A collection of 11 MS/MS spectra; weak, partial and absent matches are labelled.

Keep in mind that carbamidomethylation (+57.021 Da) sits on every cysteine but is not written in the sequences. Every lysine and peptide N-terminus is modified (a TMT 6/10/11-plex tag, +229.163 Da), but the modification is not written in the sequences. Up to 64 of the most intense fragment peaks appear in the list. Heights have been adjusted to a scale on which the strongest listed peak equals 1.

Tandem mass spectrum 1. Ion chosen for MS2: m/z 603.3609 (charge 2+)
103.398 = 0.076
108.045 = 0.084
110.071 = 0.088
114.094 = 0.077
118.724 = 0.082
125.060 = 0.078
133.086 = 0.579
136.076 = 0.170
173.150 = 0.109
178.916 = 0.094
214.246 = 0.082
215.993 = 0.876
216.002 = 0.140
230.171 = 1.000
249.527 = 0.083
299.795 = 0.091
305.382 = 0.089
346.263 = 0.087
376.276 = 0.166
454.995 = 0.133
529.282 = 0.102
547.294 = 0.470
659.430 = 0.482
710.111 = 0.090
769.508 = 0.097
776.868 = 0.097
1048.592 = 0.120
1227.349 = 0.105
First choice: TTDPVSK, 0.65
Matched peaks:
y1 376.276
y4 659.430
b3 547.294
b3-H2O 529.282
intact tag 230.171

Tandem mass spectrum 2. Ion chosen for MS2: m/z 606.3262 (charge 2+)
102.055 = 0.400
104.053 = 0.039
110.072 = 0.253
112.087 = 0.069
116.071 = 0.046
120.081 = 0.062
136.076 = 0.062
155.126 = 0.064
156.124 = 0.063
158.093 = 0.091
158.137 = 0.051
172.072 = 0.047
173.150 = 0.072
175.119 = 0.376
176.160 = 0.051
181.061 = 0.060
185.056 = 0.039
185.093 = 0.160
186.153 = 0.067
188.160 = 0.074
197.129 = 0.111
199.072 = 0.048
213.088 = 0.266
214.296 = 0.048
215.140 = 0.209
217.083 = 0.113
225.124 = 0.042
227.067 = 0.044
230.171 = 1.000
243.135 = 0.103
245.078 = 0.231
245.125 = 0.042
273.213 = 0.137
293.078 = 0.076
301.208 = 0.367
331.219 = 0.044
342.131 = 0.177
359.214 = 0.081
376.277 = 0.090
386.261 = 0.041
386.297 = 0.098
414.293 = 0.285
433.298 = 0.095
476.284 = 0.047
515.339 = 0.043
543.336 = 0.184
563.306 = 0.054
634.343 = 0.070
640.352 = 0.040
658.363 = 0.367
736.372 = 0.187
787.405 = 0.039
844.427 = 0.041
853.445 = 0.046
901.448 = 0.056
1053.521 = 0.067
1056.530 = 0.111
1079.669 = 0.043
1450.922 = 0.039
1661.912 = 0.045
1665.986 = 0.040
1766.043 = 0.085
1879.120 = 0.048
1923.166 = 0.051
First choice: EFTEITSR, 0.90
Modified residues: only the fixed ones | Monoisotopic mass: 1210.6397 Da | Protein match: SH3 domain-containing YSC84-like protein 1 (SH3YL1, Q96HL8)
Matched peaks:
y1 175.119
y4 476.284
y7 853.445
b1 359.214
b4 736.372
y1-NH3 158.093
y2-NH3 245.125
a1 331.219
Imm-E 102.055
Imm-R-NH3 112.087
Imm-F 120.081
intact tag 230.171

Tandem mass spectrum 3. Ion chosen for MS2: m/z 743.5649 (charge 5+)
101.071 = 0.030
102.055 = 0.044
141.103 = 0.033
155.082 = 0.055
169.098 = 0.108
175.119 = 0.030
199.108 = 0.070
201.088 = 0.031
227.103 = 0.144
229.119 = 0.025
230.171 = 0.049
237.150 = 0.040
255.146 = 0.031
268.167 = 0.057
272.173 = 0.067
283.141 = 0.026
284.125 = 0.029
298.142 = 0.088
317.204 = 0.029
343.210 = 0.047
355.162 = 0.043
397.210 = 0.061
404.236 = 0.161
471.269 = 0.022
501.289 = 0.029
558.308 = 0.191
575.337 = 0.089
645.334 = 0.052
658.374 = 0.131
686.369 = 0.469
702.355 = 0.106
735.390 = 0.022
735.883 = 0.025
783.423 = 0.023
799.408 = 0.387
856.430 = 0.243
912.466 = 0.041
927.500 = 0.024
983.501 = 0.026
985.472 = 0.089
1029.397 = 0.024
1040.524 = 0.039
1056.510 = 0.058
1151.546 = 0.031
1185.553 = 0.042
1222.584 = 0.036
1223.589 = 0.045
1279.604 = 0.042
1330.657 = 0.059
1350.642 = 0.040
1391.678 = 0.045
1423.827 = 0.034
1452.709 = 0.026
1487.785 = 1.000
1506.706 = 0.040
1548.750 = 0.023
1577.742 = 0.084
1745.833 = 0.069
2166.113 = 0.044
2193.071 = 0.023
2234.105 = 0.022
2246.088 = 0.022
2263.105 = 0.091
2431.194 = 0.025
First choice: SSPGQPEAGPEGAQERPSQAAPAVEAEGPGSSQAPR, 0.99
Modified residues: only the fixed ones | Monoisotopic mass: 3712.7880 Da | Protein match: Alpha-taxilin (TXLNA, P40222)
Matched peaks:
y1 175.119
y2 272.173
y3 343.210
y4 471.269
y6 645.334
y7 702.355
y8 799.408
y9 856.430
y10 985.472
y11 1056.510
y12 1185.553
y15 1452.709
b1 317.204
b2 404.236
b3 501.289
b4 558.308
b5 686.369
b6 783.423
b7 912.466
b8 983.501
b9 1040.524
y2-NH3 255.146
a5 658.374
internal AP-CO 141.103
internal PG 155.082
internal AP 169.098
internal PE-CO 199.108
internal EA 201.088
internal PE 227.103
internal VE 229.119
internal PAV 268.167
internal PGQ 283.141
internal GPE 284.125
internal PEA 298.142
internal QPE 355.162
internal PAVE 397.210
Imm-Q 101.071
Imm-E 102.055
intact tag 230.171

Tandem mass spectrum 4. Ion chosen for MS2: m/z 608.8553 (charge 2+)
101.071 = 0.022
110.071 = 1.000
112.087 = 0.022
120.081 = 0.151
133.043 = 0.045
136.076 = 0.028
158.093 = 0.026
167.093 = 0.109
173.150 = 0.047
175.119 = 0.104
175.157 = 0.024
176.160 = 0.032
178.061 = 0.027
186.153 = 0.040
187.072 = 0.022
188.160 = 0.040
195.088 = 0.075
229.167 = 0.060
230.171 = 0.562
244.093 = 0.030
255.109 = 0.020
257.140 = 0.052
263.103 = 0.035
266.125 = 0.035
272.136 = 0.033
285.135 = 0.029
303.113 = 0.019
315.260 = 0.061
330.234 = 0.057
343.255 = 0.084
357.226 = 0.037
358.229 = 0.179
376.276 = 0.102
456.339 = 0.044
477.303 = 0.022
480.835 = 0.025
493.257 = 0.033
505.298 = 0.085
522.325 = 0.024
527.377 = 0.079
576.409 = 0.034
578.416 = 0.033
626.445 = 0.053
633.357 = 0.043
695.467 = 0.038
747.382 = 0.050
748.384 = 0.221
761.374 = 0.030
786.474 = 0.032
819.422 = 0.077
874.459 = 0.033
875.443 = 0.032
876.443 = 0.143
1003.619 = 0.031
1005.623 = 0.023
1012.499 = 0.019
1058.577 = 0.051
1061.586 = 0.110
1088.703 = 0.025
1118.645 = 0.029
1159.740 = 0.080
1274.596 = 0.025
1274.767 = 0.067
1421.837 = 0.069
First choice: LLAVCAANR, 0.90
Modified residues: only the fixed ones | Monoisotopic mass: 1215.6961 Da | Protein match: Zinc finger MIZ domain-containing protein 1 (ZMIZ1, Q9ULJ6)
Matched peaks:
y1 175.119
y7 761.374
y8 874.459
b1 343.255
b2 456.339
b3 527.377
b4 626.445
b5 786.474
y1-NH3 158.093
y2-NH3 272.136
a1 315.260
Imm-R-NH3 112.087
Imm-C(cam) 133.043
intact tag 230.171

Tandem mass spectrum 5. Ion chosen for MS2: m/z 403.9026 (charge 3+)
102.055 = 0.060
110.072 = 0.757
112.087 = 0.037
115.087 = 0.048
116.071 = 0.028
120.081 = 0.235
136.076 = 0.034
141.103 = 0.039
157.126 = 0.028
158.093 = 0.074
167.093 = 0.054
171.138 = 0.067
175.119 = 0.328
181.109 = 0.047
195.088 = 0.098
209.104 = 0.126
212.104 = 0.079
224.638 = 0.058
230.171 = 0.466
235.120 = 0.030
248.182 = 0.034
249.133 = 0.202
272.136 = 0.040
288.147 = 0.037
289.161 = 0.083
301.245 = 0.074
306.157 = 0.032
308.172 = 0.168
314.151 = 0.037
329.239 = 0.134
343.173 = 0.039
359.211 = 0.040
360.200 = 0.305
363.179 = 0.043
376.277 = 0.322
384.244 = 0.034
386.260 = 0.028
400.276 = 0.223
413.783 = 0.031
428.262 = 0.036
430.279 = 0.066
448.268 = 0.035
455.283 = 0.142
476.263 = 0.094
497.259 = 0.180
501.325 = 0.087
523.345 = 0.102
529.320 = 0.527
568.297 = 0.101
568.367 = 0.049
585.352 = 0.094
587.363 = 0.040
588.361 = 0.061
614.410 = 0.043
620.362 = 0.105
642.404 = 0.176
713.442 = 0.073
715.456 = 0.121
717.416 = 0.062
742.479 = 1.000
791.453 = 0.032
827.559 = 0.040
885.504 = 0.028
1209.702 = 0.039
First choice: VAELAHANR, 0.99
Modified residues: only the fixed ones | Monoisotopic mass: 1208.6829 Da | Protein match: Coiled-coil domain-containing protein 102A (CCDC102A, Q96A19)
Matched peaks:
y1 175.119
y2 289.161
y3 360.200
y4 497.259
y4(2+) 249.133
y5 568.297
b1 329.239
b2 400.276
b3 529.320
b4 642.404
b5 713.442
y1-NH3 158.093
y2-NH3 272.136
y3-NH3 343.173
a1 301.245
a3 501.325
a4 614.410
internal AH-CO 181.109
internal AH 209.104
Imm-E 102.055
Imm-H 110.072
Imm-R-NH3 112.087
intact tag 230.171

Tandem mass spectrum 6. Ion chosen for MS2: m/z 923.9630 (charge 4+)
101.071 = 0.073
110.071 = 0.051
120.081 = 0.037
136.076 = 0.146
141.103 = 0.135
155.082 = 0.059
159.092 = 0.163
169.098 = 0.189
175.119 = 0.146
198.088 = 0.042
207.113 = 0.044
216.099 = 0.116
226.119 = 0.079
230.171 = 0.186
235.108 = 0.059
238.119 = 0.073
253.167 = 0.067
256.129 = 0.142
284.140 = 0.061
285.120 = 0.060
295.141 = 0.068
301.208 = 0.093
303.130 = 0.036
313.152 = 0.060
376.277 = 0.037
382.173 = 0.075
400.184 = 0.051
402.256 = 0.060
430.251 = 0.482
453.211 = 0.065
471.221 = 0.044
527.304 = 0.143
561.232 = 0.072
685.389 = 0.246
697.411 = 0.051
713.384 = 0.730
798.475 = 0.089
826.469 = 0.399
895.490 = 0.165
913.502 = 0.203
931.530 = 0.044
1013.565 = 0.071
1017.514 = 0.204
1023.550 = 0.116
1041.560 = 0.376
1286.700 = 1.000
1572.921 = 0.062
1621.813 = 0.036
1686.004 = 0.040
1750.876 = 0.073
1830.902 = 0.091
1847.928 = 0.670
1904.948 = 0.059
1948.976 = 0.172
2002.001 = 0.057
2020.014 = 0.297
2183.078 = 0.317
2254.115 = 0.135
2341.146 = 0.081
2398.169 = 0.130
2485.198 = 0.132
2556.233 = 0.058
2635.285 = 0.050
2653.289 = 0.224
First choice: AEPWLSQPASGSAYATPGAYGDIRPSAASWVGSR, 0.90
Modified residues: only the fixed ones | Monoisotopic mass: 3691.8222 Da | Protein match: LEM domain-containing protein 2 (LEMD2, Q8NC56)
Matched peaks:
y1 175.119
y10 1017.514
y12 1286.700
y15 1621.813
b1 301.208
b2 430.251
b3 527.304
b4 713.384
b5 826.469
b6 913.502
b7 1041.560
y20-NH3 2002.001
b6-H2O 895.490
b7-H2O 1023.550
b33-H2O(2+) 1750.876
a2 402.256
a4 685.389
a5 798.475
a7 1013.565
internal PA-CO 141.103
internal PG 155.082
internal PA 169.098
internal SQ-H2O 198.088
internal AY-CO 207.113
internal SQ 216.099
internal QP 226.119
internal AY 235.108
internal PAS-H2O 238.119
internal PAS 256.129
internal PW 284.140
internal SQP-H2O 295.141
internal ASGS 303.130
internal SQP 313.152
internal PASGS 400.184
internal PASGSA 471.221
internal PGAYGD 561.232
Imm-Q 101.071
Imm-Y 136.076
Imm-W 159.092
intact tag 230.171

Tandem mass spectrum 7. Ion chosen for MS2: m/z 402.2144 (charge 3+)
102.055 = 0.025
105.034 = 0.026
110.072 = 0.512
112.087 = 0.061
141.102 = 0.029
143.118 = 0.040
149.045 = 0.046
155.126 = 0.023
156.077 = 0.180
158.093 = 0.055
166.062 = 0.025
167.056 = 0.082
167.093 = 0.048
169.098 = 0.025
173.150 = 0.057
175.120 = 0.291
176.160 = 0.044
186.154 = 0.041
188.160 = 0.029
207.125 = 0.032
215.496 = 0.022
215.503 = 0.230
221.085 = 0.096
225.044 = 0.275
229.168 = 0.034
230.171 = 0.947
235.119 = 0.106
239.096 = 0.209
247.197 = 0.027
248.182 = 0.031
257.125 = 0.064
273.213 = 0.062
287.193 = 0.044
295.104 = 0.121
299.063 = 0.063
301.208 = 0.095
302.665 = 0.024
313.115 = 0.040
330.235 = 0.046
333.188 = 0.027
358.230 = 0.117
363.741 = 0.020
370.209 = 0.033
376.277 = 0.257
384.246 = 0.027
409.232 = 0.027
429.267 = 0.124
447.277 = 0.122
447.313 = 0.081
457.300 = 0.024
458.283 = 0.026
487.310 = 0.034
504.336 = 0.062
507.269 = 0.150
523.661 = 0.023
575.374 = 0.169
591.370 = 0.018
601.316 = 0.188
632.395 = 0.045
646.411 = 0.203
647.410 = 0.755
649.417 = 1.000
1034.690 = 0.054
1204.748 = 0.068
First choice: QQDPHLTH, 0.99
Modified residues: only the fixed ones | Monoisotopic mass: 1203.6199 Da | Protein match: Leukocyte receptor cluster member 1 (LENG1, Q96BZ8)
Matched peaks:
y1 156.077
y2 257.125
y3 370.209
y4 507.269
y5(2+) 302.665
b1 358.230
b3 601.316
a1 330.235
Imm-H 110.072
intact tag 230.171

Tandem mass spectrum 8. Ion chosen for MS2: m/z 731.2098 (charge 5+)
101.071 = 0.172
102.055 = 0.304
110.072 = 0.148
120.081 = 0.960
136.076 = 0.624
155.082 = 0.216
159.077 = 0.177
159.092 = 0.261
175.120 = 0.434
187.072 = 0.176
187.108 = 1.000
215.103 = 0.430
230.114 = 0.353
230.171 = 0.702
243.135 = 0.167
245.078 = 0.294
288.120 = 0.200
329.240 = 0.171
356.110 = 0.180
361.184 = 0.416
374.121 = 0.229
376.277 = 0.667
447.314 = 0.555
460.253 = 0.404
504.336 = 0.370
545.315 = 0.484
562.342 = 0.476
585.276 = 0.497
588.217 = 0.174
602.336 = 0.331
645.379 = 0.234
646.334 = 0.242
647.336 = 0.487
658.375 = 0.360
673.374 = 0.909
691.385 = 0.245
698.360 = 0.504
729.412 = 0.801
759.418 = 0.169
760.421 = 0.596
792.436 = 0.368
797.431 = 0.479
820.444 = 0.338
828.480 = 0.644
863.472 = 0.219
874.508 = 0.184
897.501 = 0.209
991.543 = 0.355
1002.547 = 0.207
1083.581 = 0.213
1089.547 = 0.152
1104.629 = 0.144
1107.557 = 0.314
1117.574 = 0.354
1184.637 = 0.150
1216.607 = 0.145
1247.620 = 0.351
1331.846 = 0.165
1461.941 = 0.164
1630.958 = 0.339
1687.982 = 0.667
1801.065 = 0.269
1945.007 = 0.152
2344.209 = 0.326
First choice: GSVAGGAVYLVYDQELLGPSDKSQAALQK, 0.90
Modified residues: only the fixed ones | Monoisotopic mass: 3651.0128 Da | Protein match: MICOS complex subunit MIC13 (MICOS13, Q5XKP0)
Matched peaks:
y1 376.277
y2 504.336
y8 1331.846
y11 1630.958
y12 1687.982
y13 1801.065
b6 658.375
b7 729.412
b8 828.480
b9 991.543
b10 1104.629
Imm-Q 101.071
Imm-E 102.055
Imm-Y 136.076
intact tag 230.171

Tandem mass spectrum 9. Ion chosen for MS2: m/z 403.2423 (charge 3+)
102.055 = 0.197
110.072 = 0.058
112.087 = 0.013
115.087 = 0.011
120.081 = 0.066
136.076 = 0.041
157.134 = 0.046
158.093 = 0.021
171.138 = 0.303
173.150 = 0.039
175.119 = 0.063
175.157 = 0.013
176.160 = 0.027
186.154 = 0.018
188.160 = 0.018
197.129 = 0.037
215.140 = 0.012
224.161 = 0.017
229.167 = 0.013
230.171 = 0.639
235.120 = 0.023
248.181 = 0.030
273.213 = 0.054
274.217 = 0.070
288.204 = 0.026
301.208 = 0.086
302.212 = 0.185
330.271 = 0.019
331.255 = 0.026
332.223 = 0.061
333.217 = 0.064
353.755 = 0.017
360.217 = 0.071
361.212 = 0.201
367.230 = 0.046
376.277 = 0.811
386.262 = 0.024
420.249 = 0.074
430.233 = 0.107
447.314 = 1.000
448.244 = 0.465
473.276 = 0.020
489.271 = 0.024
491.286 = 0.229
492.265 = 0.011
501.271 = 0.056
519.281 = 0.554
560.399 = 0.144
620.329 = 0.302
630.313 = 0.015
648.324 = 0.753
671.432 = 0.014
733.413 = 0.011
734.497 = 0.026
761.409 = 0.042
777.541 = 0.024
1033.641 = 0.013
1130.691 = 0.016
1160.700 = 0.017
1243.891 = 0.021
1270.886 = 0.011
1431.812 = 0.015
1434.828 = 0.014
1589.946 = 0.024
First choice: MSAELAK, 0.99
Modified residues: only the fixed ones | Monoisotopic mass: 1206.7048 Da | Protein match: La-related protein 1 (LARP1, Q6PKG0)
Matched peaks:
y1 376.277
y2 447.314
y2(2+) 224.161
y3 560.399
b1 361.212
b2 448.244
b3 519.281
b4 648.324
b5 761.409
y4-H2O 671.432
b2-H2O 430.233
b3-H2O 501.271
b4-H2O 630.313
a1 333.217
a2 420.249
a3 491.286
a4 620.329
a5 733.413
Imm-E 102.055
intact tag 230.171

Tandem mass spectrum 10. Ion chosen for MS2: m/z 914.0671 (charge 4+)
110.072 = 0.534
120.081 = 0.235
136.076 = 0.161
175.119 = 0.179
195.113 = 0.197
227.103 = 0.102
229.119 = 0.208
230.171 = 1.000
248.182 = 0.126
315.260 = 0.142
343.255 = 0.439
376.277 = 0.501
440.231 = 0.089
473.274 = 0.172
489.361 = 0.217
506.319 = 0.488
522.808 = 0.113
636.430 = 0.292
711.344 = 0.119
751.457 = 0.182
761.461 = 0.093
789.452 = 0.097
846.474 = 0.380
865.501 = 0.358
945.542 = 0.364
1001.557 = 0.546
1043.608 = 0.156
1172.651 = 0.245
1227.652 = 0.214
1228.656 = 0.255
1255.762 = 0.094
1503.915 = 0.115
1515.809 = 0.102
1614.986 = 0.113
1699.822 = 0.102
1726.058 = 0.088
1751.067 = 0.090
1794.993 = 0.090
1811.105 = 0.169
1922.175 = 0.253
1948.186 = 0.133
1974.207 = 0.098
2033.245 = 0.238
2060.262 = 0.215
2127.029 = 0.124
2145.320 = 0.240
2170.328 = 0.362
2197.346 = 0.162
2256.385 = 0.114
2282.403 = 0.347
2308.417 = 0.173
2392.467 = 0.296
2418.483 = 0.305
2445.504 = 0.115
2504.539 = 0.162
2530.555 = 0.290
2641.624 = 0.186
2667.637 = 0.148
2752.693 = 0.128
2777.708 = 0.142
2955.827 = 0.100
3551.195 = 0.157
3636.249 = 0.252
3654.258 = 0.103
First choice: no peptide assigned

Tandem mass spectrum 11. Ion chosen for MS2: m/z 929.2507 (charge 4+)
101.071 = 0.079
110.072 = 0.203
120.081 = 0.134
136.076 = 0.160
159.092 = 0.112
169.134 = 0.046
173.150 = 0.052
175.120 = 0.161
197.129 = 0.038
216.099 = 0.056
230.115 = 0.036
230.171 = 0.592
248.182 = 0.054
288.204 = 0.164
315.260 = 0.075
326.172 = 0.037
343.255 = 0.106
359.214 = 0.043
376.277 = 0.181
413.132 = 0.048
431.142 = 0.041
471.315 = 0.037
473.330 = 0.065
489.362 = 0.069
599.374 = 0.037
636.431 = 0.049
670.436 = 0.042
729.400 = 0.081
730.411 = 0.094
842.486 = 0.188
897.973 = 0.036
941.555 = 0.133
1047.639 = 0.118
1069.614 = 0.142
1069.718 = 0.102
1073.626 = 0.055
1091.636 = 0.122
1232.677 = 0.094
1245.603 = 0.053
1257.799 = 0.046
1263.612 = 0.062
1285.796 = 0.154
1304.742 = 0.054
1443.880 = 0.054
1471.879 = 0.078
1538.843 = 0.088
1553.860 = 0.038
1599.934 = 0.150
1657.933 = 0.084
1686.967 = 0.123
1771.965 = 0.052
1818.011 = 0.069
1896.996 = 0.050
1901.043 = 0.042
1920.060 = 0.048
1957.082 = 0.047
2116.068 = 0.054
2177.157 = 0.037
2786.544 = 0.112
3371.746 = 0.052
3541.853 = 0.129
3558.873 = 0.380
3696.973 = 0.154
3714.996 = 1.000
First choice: IQQLKSEWQSMTQESFQESSVKELR, 0.99
Modified residues: only the fixed ones | Monoisotopic mass: 3712.9703 Da | Protein match: SUN domain-containing protein 2 (SUN2, Q9UH99)
Matched peaks:
y1 175.120
y2 288.204
y7 1047.639
y9 1304.742
y11 1538.843
y14 1896.996
y24 3371.746
b1 343.255
b2 471.315
b3 599.374
b5 1069.718
b7 1285.796
b8 1471.879
b9 1599.934
b10 1686.967
b11 1818.011
b12-H2O 1901.043
a1 315.260
a7 1257.799
a8 1443.880
Imm-Q 101.071
Imm-F 120.081
Imm-W 159.092
intact tag 230.171

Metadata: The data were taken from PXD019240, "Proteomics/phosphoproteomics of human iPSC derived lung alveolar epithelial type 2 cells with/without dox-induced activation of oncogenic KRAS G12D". Sample source (organism): Homo sapiens. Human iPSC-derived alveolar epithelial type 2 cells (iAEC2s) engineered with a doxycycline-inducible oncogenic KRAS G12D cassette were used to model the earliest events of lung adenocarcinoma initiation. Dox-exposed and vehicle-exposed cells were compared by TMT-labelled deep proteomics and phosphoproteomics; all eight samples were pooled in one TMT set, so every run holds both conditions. Proteins were subjected to digestion with trypsin. Spectra from Q Exactive HF-X. The peak lists were processed by MaxQuant, which moves fragments of known charge to their 1+ m/z.